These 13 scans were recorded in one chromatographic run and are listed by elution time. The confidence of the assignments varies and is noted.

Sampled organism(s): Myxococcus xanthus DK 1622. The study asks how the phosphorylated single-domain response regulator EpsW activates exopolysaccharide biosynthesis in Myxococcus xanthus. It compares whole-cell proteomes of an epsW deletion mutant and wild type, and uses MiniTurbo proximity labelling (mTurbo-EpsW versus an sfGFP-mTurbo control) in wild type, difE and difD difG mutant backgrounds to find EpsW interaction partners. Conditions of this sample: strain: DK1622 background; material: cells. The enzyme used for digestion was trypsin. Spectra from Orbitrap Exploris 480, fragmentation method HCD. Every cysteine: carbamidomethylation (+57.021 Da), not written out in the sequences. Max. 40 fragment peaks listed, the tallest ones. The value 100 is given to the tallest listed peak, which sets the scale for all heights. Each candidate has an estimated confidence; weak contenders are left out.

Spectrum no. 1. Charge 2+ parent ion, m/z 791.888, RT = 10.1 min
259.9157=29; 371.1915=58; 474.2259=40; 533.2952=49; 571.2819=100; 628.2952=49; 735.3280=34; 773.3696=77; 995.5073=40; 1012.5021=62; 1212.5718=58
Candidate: LEQAEQQKGPPTQE (prob. 90%)
What each peak is: y4 at 474.2259, y6 +GP at 628.2952, y11 at 1212.5718, b3 +LEQ at 371.1915, b5 +AE at 571.2819, b9 at 1012.5021

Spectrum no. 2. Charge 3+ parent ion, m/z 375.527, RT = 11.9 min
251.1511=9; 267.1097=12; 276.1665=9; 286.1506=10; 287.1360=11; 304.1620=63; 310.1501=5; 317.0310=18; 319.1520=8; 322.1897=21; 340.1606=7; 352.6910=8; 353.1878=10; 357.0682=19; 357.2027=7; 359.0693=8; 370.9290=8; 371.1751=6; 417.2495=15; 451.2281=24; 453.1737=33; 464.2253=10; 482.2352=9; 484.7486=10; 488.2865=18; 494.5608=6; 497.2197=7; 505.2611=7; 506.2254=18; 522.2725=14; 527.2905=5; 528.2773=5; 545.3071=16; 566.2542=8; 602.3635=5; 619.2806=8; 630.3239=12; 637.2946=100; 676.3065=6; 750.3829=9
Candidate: ALHEADIAER (prob. 99%)
What each peak is: y2 +ER at 304.1620, y4 +IA at 488.2865, b3 +ALH at 322.1897, b4 +E at 451.2281, b5 +A at 522.2725, b6 +D at 637.2946, b6++ at 319.1520, b7 +I at 750.3829, y2-H2O at 286.1506, y2-NH3 at 287.1360, b6-H2O at 619.2806, b6-H2O++ at 310.1501, int(LH) at 251.1511, int(HE) at 267.1097, int(HEAD) at 453.1737

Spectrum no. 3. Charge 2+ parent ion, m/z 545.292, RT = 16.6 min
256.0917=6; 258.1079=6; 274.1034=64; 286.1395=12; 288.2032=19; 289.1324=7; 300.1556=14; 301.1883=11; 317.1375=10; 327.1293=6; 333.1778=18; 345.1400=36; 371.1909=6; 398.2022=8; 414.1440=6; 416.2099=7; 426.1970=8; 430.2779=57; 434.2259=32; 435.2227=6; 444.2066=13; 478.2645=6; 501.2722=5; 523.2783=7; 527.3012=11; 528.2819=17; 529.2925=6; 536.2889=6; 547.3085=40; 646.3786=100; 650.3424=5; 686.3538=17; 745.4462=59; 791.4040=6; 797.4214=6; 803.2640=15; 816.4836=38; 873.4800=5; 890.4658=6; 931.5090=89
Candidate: SADAVVLTGEK (prob. 99%)
What each peak is: y3 +GEK at 333.1778, y4 +T at 434.2259, y5 +L at 547.3085, y6 +V at 646.3786, y7 +V at 745.4462, y8 +A at 816.4836, y9 +D at 931.5090, b3 +SAD at 274.1034, b4 +A at 345.1400, b5 +V at 444.2066, y4-H2O at 416.2099, y5-H2O at 529.2925, b3-H2O at 256.0917, b4-H2O at 327.1293, b5-H2O at 426.1970, parent-H2O++ at 536.2889, int(ADA) at 258.1079, int(DAV) at 286.1395

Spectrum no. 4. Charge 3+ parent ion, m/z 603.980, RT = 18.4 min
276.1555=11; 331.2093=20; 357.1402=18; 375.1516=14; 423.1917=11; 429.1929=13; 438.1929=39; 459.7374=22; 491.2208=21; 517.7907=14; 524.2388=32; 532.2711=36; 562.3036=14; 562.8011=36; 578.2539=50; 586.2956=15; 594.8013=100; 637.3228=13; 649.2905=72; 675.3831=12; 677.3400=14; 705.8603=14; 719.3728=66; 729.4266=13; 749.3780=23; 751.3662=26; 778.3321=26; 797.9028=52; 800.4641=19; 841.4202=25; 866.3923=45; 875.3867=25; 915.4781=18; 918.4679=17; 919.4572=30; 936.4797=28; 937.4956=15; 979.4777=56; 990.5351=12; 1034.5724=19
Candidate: KSPSGGDFPHADVVAVAR (prob. 90%)
What each peak is: y7 at 729.4266, y8 +A at 800.4641, y10 +PH at 1034.5724, y10++ at 517.7907, y14++ at 705.8603, y15++ +S at 749.3780, y16++ +P at 797.9028, y16+++ at 532.2711, y17++ +S at 841.4202
Likely interfering peptide: QVLDNLTM[+15.9949]EK/2 at m/z 603.81, with y2 at 276.1555, y3 at 423.1917, y4 at 524.2388, y5 at 637.3228, y6 at 751.3662, y7 at 866.3923, y8 at 979.4777

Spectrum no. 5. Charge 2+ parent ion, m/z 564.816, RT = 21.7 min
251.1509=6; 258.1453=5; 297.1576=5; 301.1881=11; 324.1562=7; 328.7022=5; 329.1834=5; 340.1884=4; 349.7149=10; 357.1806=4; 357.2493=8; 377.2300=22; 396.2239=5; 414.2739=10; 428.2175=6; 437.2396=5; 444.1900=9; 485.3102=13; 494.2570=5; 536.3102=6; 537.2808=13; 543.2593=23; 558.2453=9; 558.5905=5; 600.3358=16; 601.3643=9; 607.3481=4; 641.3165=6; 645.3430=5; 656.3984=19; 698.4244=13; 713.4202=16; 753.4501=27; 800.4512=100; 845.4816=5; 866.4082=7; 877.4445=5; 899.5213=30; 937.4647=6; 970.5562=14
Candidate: ASAVSLDAGPLK (prob. 99%)
What each peak is: y3 +PLK at 357.2493, y4 +G at 414.2739, y5 +A at 485.3102, y6 +D at 600.3358, y7 +L at 713.4202, y8 +S at 800.4512, y9 +V at 899.5213, y10 +A at 970.5562, b4 at 329.1834, a4 at 301.1881, int(SAV) at 258.1453
Likely interfering peptide: VPAQM[+15.9949]PPEAPPELVAK/3 at m/z 563.97, with b4 at 396.2239, b5 at 543.2593, y6 at 656.3984, y7 at 753.4501, b8 at 866.4082

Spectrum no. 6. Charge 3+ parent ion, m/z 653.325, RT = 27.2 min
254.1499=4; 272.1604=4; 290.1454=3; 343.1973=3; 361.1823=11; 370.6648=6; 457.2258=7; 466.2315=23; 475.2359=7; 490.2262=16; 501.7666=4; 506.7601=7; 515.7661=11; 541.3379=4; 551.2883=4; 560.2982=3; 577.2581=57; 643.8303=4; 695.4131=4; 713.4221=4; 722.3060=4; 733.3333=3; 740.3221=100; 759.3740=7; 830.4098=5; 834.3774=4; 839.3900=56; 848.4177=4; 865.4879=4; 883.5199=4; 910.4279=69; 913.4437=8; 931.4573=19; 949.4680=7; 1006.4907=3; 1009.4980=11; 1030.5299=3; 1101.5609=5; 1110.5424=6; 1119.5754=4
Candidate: YYALHTFLTACAGERGK (prob. 60%)
What each peak is: y8 at 848.4177, y9 +T at 949.4680, y9++ at 475.2359, y7-H2O at 759.3740, y8-H2O at 830.4098, y9-H2O at 931.4573, y9-H2O++ at 466.2315

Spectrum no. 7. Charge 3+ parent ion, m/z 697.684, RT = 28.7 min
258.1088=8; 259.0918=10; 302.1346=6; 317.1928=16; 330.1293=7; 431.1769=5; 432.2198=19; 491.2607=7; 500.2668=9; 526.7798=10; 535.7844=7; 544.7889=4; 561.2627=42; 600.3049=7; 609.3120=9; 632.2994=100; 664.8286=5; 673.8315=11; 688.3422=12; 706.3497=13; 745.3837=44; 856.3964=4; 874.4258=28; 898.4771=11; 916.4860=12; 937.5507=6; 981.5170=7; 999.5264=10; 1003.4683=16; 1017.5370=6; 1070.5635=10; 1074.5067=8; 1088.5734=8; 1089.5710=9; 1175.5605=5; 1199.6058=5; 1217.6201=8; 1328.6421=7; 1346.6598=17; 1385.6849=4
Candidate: EQTPHLPITAEEIAEDAAR (prob. 99%)
What each peak is: y3 +AAR at 317.1928, y4 +D at 432.2198, y5 +E at 561.2627, y6 +A at 632.2994, y7 +I at 745.3837, y8 +E at 874.4258, y9 +E at 1003.4683, y10 +A at 1074.5067, y11 +T at 1175.5605, y13 +PI at 1385.6849, b2 +EQ at 258.1088, b6 at 706.3497, b8 +PI at 916.4860, b9 +T at 1017.5370, b10 +A at 1088.5734, b10++ at 544.7889, b11 +E at 1217.6201, b11++ at 609.3120, b12 +E at 1346.6598, b12++ at 673.8315, b6-H2O at 688.3422, b8-H2O at 898.4771, b9-H2O at 999.5264, b9-H2O++ at 500.2668, b10-H2O at 1070.5635, b10-H2O++ at 535.7844, b11-H2O at 1199.6058, b11-H2O++ at 600.3049, b12-H2O at 1328.6421, b12-H2O++ at 664.8286, int(EE) at 259.0918, int(TAE) at 302.1346, int(AEE) at 330.1293, int(TAEE) at 431.1769, b10 iso1 at 1089.5710

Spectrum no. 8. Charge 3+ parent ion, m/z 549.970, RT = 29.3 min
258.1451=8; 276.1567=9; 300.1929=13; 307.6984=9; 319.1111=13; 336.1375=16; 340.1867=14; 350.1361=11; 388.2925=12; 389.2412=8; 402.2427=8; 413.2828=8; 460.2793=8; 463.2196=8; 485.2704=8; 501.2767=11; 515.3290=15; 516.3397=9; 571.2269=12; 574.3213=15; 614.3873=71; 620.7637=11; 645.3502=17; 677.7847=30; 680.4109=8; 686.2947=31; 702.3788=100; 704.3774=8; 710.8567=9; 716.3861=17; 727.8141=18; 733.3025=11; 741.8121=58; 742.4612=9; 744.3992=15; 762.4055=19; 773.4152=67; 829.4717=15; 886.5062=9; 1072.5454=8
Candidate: TVVLYGELAGANALEK (prob. 99%)
What each peak is: y2 +EK at 276.1567, y3 +L at 389.2412, y4 +A at 460.2793, y5 +N at 574.3213, y6 +A at 645.3502, y7 +G at 702.3788, y8 +A at 773.4152, y9 +L at 886.5062, b3 +TVV at 300.1929, b4 +L at 413.2828, b7 +YGE at 762.4055, y2-H2O at 258.1451, b7-H2O at 744.3992, int(YGE) at 350.1361, int(LYGE) at 463.2196

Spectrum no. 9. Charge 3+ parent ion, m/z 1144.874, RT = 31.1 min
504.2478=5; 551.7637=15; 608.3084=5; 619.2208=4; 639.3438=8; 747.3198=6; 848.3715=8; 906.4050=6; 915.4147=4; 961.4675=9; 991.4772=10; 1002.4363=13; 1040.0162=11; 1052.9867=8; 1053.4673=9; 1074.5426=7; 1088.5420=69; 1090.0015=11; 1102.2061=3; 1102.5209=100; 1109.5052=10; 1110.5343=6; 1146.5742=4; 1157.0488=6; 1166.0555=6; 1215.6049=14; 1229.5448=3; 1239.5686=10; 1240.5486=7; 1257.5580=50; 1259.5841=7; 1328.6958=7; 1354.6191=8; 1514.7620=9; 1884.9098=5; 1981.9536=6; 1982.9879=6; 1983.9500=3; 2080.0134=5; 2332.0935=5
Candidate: ADDTTDKPASPSAPPPPDSAGELIPVNIEDEMR (prob. 90%)
What each peak is: y7 at 906.4050, y9 +PV at 1102.5209, y9++ at 551.7637, y10 +I at 1215.6049, y10++ at 608.3084, y11 +L at 1328.6958, y13 +GE at 1514.7620, y17 at 1884.9098, y18 +P at 1981.9536, y18++ at 991.4772, y19++ +P at 1040.0162, y20++ +P at 1088.5420, b6 at 619.2208, b7 +K at 747.3198, b9 +PA at 915.4147, b10 +S at 1002.4363, b13 +PSA at 1257.5580, b14 +P at 1354.6191, b22++ at 1052.9867, b23++ +L at 1109.5052, b24++ +I at 1166.0555, b13-H2O at 1239.5686, b13-NH3 at 1240.5486, b24-H2O++ at 1157.0488, int(PPPPD) at 504.2478

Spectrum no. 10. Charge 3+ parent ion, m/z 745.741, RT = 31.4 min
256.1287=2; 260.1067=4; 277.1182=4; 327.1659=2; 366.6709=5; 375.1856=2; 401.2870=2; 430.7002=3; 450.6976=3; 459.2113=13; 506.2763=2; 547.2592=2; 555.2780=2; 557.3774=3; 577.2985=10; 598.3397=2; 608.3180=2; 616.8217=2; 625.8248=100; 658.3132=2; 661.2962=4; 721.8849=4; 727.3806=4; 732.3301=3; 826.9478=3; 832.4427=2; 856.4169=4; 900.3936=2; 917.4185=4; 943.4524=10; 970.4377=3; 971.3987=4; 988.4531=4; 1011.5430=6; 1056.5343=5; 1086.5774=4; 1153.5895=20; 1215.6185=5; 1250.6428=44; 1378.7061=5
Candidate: SPAAVEWVGLTLPGEKPEAVGK (prob. 60%)
What each peak is: y10 at 1011.5430, y10++ at 506.2763, b3 +SPA at 256.1287, b4 +A at 327.1659, b6 +VE at 555.2780
Likely interfering peptide: MQSSLNAQGAPPLSEEYLFR/3 at m/z 746.70, with b2 at 260.1067, b6 at 661.2962, y5 at 727.3806, b7 at 732.3301, y6 at 856.4169, b9 at 917.4185, y7 at 943.4524, b10 at 988.4531, y8 at 1056.5343, y9 at 1153.5895, y10 at 1250.6428, y12 at 1378.7061

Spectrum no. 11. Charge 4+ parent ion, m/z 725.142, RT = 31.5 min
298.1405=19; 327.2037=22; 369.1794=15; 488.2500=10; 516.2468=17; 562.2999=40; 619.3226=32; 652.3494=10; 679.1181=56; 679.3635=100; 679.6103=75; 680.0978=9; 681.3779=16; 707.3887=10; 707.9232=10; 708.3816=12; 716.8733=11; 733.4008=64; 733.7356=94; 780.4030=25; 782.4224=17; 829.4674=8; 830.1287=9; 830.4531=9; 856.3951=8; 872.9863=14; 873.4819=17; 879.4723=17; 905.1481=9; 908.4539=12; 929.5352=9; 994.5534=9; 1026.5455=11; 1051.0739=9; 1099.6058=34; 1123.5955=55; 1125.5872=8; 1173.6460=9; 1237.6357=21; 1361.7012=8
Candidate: ALPEAAFPGGELSQDLKPRPLTVSFEK (prob. 90%)
What each peak is: y12++ at 707.9232, y14++ +QD at 829.4674, y15++ +S at 872.9863, y16++ +L at 929.5352, y19++ +GGE at 1051.0739, y20++ +P at 1099.6058, y20+++ at 733.4008, y21+++ +F at 782.4224, y25+++ at 905.1481, y26++++ +L at 707.3887, y20+++ iso1 at 733.7356, y15++ iso1 at 873.4819

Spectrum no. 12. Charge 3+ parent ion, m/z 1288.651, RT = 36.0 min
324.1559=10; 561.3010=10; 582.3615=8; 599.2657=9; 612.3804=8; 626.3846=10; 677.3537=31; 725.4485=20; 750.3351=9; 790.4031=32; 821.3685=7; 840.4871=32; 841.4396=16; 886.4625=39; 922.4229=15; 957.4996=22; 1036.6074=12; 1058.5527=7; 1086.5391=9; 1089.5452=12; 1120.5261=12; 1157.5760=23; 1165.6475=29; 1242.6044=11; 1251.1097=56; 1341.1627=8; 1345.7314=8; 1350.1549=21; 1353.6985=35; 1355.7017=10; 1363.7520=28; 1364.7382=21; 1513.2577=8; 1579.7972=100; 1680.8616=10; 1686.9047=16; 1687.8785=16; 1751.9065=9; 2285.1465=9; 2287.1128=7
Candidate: LGALTGLVDPVEPTPPEPEAEATPEPVAEAPDLSAEVR (prob. 90%)
What each peak is: y5 at 561.3010, y8 +PDL at 886.4625, y9 +A at 957.4996, y10 +E at 1086.5391, y11 +A at 1157.5760, y13 +PV at 1353.6985, y13++ at 677.3537, y15 +PE at 1579.7972, y15++ at 790.4031, y16 +T at 1680.8616, y17 +A at 1751.9065, y21++ at 1089.5452, y24++ +PPE at 1251.1097, y26++ +PT at 1350.1549, b7 at 626.3846, b8 +V at 725.4485, b9 +D at 840.4871, b11 +PV at 1036.6074, b12 +E at 1165.6475, b14 +PT at 1363.7520, b17 +PPE at 1686.9047, b23 at 2285.1465, y24-NH3++ at 1242.6044, y26-H2O++ at 1341.1627, b14-H2O at 1345.7314, int(PPE) at 324.1559, int(PEAEAT) at 599.2657

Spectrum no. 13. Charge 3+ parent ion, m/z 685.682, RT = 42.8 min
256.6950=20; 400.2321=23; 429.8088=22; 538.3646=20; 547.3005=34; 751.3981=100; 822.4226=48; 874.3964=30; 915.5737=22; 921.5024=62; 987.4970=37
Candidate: ELYDAPANLFVAGFFGAPR (prob. 90%)
What each peak is: y4 at 400.2321, y5 +F at 547.3005, y7 +GF at 751.3981, y8 +A at 822.4226, y9 +V at 921.5024, b8 at 874.3964, b9 +L at 987.4970